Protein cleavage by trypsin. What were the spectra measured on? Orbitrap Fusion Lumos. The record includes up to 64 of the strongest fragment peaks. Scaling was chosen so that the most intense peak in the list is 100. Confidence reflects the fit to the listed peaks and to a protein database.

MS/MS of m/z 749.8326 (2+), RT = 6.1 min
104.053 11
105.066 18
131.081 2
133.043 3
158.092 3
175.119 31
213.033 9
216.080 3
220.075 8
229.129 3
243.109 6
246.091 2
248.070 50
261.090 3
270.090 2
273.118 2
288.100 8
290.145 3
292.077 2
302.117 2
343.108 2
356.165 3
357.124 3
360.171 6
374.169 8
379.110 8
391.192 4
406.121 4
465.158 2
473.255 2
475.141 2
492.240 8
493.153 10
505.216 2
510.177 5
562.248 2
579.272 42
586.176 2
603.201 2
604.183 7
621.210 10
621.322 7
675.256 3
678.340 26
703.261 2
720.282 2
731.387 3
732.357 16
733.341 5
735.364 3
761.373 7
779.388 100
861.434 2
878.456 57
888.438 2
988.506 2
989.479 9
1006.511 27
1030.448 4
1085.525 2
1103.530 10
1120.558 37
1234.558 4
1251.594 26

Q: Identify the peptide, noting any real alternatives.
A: SC[+57.0215]MNQVTVSTTDR
Conf.: 99%

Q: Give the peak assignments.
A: imm M 104.053; imm C(cam) 133.043; y1-NH3 158.092; y1 175.119; a2 220.075; internal NQ 243.109; internal MN 246.091; b2 248.070; y2-NH3 273.118; y2 290.145; internal C[+57.0215]M 292.077; y3-NH3 374.169; b3 379.110; y3 391.192; internal C[+57.0215]MN 406.121; a4 465.158; b4-H2O 475.141; y4 492.240; b4 493.153; y5-NH3 562.248; y5 579.272; b5-H2O 603.201; b5-NH3 604.183; b5 621.210; y6 678.340; b6 720.282; y7-H2O 761.373; y7 779.388; y8-NH3 861.434; y8 878.456; y9-H2O 988.506; y9-NH3 989.479; y9 1006.511; y10-NH3 1103.530; y10 1120.558; y11 1251.594

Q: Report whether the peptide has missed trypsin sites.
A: None.